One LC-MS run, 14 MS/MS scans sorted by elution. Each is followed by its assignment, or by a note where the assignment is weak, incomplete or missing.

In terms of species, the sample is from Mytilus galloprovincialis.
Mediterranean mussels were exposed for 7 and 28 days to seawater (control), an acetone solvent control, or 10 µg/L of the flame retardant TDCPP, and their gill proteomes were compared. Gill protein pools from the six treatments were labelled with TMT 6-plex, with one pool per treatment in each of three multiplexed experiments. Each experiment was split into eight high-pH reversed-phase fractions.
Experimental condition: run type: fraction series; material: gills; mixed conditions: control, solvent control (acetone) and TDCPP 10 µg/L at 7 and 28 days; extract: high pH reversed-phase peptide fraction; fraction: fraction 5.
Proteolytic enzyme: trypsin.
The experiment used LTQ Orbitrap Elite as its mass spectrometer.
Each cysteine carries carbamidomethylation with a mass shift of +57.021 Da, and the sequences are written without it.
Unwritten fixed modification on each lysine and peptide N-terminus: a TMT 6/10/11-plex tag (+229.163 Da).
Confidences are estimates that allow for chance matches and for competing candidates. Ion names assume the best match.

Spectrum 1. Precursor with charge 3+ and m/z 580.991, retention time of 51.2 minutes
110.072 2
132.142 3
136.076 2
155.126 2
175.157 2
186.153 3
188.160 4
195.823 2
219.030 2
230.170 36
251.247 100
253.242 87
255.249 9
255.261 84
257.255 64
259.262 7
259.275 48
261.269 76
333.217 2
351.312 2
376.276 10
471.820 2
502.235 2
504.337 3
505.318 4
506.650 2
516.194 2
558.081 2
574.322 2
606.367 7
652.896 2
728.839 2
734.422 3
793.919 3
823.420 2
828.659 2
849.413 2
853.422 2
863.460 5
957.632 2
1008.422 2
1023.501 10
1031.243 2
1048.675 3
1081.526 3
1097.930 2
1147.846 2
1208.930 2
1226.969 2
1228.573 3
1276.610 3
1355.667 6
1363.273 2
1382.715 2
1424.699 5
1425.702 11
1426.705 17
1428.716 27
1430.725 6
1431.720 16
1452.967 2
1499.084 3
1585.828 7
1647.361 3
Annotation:
376.276: y_1 +K
505.318: y_2 +E
606.367: y_3 +T
734.422: y_4 +Q
863.460: y_5 +E
1023.501: y_6 +C
333.217: a_1
230.170: intact tag
Proposed peptide: MKCEQTEK (fairly confident, 90%)

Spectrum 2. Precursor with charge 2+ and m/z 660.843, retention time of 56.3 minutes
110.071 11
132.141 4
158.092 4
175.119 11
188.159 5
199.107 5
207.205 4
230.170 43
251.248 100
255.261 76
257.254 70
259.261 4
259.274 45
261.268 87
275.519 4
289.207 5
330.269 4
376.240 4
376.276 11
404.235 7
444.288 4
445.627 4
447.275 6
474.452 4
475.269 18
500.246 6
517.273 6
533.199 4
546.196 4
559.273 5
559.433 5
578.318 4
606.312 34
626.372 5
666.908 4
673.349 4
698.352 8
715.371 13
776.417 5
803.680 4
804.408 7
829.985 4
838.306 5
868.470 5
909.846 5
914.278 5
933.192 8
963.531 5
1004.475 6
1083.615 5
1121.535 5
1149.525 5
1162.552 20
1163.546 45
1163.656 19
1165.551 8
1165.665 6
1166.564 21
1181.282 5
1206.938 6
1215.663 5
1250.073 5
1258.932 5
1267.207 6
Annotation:
175.119: y_1 +R
517.273: y_5
715.371: y_7 +PT
1004.475: y_10 +SAM
404.235: b_2 +SS
475.269: b_3 +A
606.312: b_4 +M
804.408: b_6 +PT
158.092: y_1-NH3
500.246: y_5-NH3
698.352: y_7-NH3
289.207: a_1
376.240: a_2
447.275: a_3
578.318: a_4
776.417: a_6
230.170: intact tag
Proposed peptide: SSAMPTPSTGR (confident, 99%)

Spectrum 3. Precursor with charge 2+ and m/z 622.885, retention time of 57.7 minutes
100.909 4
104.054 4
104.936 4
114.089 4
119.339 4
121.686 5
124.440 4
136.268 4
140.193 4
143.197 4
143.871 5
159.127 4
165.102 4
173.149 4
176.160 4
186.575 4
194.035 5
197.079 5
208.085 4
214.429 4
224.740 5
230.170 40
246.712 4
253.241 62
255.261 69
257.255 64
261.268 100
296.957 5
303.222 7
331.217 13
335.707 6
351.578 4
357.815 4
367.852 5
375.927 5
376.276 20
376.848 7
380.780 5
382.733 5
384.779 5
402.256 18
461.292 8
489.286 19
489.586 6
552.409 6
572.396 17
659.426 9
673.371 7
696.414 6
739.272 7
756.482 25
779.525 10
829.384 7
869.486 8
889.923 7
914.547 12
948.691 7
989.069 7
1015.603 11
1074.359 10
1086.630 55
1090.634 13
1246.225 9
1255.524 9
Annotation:
376.276: y_1 +K
572.396: y_3 +PV
659.426: y_4 +S
756.482: y_5 +P
914.547: y_7 +AS
331.217: b_1 +T
402.256: b_2 +A
489.286: b_3 +S
673.371: b_5 +PS
869.486: b_7 +PV
303.222: a_1
461.292: a_3
230.170: intact tag
Proposed peptide: TASPSPVK (confident, 99%)

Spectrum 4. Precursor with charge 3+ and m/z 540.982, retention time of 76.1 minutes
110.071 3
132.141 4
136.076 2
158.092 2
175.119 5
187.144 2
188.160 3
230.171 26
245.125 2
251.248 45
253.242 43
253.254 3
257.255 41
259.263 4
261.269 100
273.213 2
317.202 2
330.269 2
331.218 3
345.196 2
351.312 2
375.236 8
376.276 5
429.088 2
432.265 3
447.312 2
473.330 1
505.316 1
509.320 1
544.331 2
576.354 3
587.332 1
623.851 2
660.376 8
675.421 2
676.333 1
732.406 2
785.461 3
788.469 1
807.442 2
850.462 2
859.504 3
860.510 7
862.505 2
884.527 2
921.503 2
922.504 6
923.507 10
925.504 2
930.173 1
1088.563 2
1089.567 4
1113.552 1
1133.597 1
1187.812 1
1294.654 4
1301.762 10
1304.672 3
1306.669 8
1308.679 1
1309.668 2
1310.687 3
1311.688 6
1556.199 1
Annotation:
175.119: y_1 +R
375.236: y_3 +LS
331.218: b_1 +T
432.265: b_2 +T
660.376: b_4 +LD
509.320: b_5^2 +K
623.851: b_7^2 +ND
158.092: y_1-NH3
245.125: y_2-NH3
230.171: intact tag
Proposed peptide: TTLDKNDLSR (fairly confident, 90%)

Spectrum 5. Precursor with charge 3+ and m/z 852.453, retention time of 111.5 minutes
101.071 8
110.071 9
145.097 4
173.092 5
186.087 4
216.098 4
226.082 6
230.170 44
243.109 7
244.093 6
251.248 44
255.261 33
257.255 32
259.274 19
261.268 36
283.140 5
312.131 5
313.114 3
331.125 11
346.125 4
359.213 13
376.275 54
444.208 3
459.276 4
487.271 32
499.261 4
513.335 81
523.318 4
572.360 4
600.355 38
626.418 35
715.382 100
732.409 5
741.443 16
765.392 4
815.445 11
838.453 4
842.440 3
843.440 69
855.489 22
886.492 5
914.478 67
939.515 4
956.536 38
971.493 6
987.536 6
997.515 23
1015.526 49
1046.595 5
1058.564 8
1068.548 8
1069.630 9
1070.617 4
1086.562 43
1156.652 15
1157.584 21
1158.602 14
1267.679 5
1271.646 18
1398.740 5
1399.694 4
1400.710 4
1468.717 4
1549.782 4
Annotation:
376.275: y_1 +K
513.335: y_2 +H
626.418: y_3 +I
741.443: y_4 +D
855.489: y_5 +N
956.536: y_6 +T
1156.652: y_8 +SL
359.213: b_1 +E
487.271: b_2 +Q
600.355: b_3 +L
715.382: b_4 +D
843.440: b_5 +Q
914.478: b_6 +A
1015.526: b_7 +T
1086.562: b_8 +A
1271.646: b_10 +AN
1399.694: b_11 +Q
939.515: y_6-NH3
1267.679: y_9-NH3
997.515: b_7-H2O
1068.548: b_8-H2O
1468.717: b_12-H2O
459.276: a_2
572.360: a_3
815.445: a_5
987.536: a_7
1058.564: a_8
145.097: int AT-CO
173.092: int AT
186.087: int AN
216.098: int QS
243.109: int NQ
244.093: int DQ
313.114: int TND-H2O
331.125: int TND
444.208: int LTND
101.071: imm(Q)
110.071: imm(H)
230.170: intact tag
Proposed peptide: EQLDQATAANQSLTNDIHK (confident, 99%)

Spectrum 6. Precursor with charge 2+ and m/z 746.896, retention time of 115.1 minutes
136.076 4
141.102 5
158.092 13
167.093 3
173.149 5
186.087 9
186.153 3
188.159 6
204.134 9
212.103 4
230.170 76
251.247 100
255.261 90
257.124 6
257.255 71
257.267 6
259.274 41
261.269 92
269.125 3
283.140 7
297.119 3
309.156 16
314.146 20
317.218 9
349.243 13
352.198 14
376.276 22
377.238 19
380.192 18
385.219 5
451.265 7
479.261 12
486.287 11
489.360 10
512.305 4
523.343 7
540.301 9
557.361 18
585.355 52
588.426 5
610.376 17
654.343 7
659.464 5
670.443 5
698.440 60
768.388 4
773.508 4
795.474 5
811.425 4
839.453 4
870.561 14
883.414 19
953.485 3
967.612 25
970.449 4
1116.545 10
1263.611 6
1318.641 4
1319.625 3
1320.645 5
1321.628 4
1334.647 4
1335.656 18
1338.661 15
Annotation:
376.276: y_1 +K
523.343: y_2 +F
610.376: y_3 +S
839.453: y_5 +ND
953.485: y_6 +N
1116.545: y_7 +Y
377.238: b_1 +F
540.301: b_2 +Y
654.343: b_3 +N
768.388: b_4 +N
883.414: b_5 +D
970.449: b_6 +S
349.243: a_1
512.305: a_2
136.076: imm(Y)
230.170: intact tag
Proposed peptide: FYNNDSFK (fairly confident, 90%)

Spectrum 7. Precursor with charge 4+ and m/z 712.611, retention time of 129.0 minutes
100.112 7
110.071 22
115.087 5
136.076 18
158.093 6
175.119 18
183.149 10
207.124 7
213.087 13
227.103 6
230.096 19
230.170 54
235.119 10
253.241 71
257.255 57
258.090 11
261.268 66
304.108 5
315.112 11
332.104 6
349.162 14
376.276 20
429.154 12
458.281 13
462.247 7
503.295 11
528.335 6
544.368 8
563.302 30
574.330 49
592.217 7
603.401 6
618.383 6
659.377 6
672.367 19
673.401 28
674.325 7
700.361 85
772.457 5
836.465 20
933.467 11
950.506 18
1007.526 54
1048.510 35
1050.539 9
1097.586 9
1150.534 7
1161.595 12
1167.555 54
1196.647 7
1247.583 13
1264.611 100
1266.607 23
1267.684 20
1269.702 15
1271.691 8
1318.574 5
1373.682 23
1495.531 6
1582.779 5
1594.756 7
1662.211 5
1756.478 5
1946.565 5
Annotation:
175.119: y_1 +R
503.295: y_4 +SQL
574.330: y_5 +A
673.401: y_6 +V
836.465: y_7 +Y
950.506: y_8 +N
1007.526: y_9 +G
1167.555: y_10 +C
1264.611: y_11 +P
563.302: b_3 +FGE
700.361: b_4 +H
1048.510: b_7 +PHN
1161.595: b_8 +I
1373.682: b_10 +PD
158.093: y_1-NH3
1150.534: y_10-NH3
1247.583: y_11-NH3
672.367: a_4
207.124: int HP-CO
213.087: int PD
230.096: int PC-CO
235.119: int HP
258.090: int PC
315.112: int PCG
332.104: int CGN
349.162: int PHN
429.154: int PCGN
462.247: int PHNI
592.217: int PCGNY
674.325: int PHNIPD
110.071: imm(H)
136.076: imm(Y)
230.170: intact tag
Proposed peptide: FGEHPHNIPDPLPCGNYVASQLR (confident, 99%)

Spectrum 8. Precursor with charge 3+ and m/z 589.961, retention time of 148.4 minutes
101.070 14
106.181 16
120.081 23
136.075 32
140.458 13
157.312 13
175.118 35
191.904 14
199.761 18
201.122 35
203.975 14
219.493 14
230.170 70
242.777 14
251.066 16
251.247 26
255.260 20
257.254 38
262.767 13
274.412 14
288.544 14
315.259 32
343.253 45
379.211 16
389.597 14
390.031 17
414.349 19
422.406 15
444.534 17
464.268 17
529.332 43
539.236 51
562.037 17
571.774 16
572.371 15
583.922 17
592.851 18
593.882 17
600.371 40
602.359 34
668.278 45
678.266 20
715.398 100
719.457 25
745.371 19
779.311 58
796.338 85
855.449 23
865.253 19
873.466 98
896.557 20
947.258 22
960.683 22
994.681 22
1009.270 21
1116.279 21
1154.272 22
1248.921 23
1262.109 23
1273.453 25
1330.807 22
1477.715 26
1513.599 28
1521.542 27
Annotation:
175.118: y_1 +R
379.211: y_3 +FG
539.236: y_4 +C
668.278: y_5 +E
796.338: y_6 +Q
343.253: b_1 +L
529.332: b_2 +W
600.371: b_3 +A
715.398: b_4 +D
873.466: b_6 +TG
779.311: y_6-NH3
855.449: b_6-H2O
315.259: a_1
572.371: a_3
101.070: imm(Q)
120.081: imm(F)
230.170: intact tag
Proposed peptide: LWADTGVQECFGR (confident, 99%)

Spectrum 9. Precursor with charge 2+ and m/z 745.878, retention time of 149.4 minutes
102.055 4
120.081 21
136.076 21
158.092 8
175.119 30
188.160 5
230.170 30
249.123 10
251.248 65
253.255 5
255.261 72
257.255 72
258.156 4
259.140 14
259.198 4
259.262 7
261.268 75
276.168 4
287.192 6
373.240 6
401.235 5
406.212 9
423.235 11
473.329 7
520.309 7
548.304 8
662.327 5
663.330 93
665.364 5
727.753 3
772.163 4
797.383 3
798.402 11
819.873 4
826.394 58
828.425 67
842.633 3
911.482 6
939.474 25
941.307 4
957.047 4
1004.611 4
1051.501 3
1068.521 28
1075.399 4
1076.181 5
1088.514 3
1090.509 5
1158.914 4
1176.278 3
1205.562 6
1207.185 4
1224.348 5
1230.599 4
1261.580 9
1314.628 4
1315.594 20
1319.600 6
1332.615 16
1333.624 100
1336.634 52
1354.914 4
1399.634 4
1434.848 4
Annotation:
175.119: y_1 +R
276.168: y_2 +T
423.235: y_3 +F
665.364: y_5 +LE
828.425: y_6 +Y
287.192: b_1 +G
401.235: b_2 +N
548.304: b_3 +F
663.330: b_4 +D
826.394: b_5 +Y
939.474: b_6 +L
1068.521: b_7 +E
158.092: y_1-NH3
258.156: y_2-H2O
259.140: y_2-NH3
406.212: y_3-NH3
1051.501: b_7-NH3
259.198: a_1
373.240: a_2
520.309: a_3
798.402: a_5
911.482: a_6
249.123: int FT
102.055: imm(E)
120.081: imm(F)
136.076: imm(Y)
230.170: intact tag
Proposed peptide: GNFDYLEFTR (confident, 99%)

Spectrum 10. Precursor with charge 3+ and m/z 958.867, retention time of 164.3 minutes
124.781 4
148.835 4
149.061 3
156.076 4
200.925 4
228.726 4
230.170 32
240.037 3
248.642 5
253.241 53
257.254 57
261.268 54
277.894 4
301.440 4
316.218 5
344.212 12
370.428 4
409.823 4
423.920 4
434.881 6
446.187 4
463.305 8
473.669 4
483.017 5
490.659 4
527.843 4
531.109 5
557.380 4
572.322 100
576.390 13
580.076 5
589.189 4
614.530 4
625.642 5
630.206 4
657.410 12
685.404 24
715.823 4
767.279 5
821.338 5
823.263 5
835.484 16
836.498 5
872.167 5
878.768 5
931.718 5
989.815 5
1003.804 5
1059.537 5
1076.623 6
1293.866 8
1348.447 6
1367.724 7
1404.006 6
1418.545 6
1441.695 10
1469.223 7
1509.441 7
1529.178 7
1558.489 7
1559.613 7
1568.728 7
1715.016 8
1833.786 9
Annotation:
463.305: y_2 +SK
576.390: y_3 +L
835.484: y_5 +CV
1076.623: y_7 +LQ
344.212: b_1 +N
572.322: b_3 +ID
685.404: b_4 +I
1441.695: b_11
316.218: a_1
657.410: a_4
230.170: intact tag
Proposed peptide: NIDIPSNVDEDKLQCVLSK (fairly confident, 90%)

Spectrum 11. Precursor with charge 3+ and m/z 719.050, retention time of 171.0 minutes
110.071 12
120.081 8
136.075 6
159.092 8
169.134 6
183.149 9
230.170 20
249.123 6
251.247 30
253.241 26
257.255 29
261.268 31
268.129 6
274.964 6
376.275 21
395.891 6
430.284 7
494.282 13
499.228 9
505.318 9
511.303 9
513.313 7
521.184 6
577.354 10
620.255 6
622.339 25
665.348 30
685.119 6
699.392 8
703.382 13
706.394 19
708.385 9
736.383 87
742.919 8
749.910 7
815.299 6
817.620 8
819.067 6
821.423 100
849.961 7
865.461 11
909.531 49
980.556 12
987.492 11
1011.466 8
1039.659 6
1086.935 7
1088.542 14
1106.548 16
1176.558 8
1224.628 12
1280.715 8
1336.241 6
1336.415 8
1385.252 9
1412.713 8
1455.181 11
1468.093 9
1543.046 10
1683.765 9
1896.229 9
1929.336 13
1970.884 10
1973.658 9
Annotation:
376.275: y_1 +K
505.318: y_2 +E
665.348: y_3 +C
865.461: y_5 +SI
430.284: b_2 +SL
577.354: b_3 +F
706.394: b_4 +E
821.423: b_5 +D
1106.548: b_8 +PST
987.492: b_7-H2O
1088.542: b_8-H2O
120.081: imm(F)
230.170: intact tag
Proposed peptide: SLFEDPSTLASICEK (confident, 99%)
Further peaks fit a co-eluting peptide: TYQNPVEDAPLWQLPR (3+, m/z 719.38): b_2 494.282, y_4 513.313, b_3 622.339, y_5 699.392, b_4 736.383, y_7 909.531, y_10 1224.628

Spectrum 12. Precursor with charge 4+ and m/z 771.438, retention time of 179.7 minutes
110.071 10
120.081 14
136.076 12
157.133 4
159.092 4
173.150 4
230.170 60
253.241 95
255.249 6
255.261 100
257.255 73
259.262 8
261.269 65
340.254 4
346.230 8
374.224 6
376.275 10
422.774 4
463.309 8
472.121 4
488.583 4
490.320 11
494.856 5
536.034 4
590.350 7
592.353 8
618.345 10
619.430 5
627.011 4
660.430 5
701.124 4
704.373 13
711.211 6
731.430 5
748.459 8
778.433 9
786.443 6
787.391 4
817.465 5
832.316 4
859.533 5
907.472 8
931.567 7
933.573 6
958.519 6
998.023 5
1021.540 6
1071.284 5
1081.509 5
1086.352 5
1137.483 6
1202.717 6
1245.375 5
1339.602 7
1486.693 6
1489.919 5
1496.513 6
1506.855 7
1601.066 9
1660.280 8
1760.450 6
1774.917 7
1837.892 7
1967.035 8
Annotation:
376.275: y_1 +K
463.309: y_2 +S
592.353: y_3 +E
778.433: y_4 +W
907.472: y_5 +E
1506.855: y_8 +EIK
998.023: y_12^2
374.224: b_2 +GS
618.345: b_4 +PF
731.430: b_5 +I
346.230: a_2
590.350: a_4
120.081: imm(F)
159.092: imm(W)
230.170: intact tag
Proposed peptide: GSPFIKPFEDEIKEWESK (fairly confident, 90%)

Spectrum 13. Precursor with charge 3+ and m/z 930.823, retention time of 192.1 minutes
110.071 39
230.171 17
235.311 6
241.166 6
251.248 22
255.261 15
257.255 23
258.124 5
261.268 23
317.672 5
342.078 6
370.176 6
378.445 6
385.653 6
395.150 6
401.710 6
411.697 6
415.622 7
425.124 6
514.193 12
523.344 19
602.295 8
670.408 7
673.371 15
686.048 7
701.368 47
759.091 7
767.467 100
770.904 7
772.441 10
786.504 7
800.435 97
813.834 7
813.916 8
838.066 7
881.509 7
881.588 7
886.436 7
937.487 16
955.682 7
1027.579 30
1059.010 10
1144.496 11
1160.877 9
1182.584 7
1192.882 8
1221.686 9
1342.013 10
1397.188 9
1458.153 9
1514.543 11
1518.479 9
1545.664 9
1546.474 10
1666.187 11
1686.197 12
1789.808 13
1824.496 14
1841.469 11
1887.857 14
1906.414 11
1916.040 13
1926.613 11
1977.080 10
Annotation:
523.344: y_2 +FK
670.408: y_3 +F
767.467: y_4 +P
1027.579: y_6 +PY
602.295: b_4
701.368: b_5 +V
800.435: b_6 +V
937.487: b_7 +H
673.371: a_5
772.441: a_6
514.193: int PWDD
110.071: imm(H)
230.171: intact tag
Proposed peptide: EGEGVVHTVIPWDDPYPFFK (fairly confident, 90%)

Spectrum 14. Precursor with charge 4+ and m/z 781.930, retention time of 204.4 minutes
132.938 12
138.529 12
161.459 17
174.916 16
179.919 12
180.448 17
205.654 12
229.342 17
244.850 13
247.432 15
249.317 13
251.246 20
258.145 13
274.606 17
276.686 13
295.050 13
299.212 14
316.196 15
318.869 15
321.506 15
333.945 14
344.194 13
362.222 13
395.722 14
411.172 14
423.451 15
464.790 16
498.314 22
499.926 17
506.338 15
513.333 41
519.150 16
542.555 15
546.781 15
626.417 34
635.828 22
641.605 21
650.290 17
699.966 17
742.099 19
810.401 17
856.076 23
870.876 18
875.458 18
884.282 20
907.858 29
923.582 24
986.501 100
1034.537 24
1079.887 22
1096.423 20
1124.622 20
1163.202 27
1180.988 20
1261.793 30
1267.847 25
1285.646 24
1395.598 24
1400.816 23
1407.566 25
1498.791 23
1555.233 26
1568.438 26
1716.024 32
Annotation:
513.333: y_2 +HK
626.417: y_3 +I
923.582: y_6 +PTV
986.501: b_7
1285.646: b_10 +VAE
Proposed peptide: VGLDQEDVAEVLSLGSLSCPTVIHK (tentative, 60%)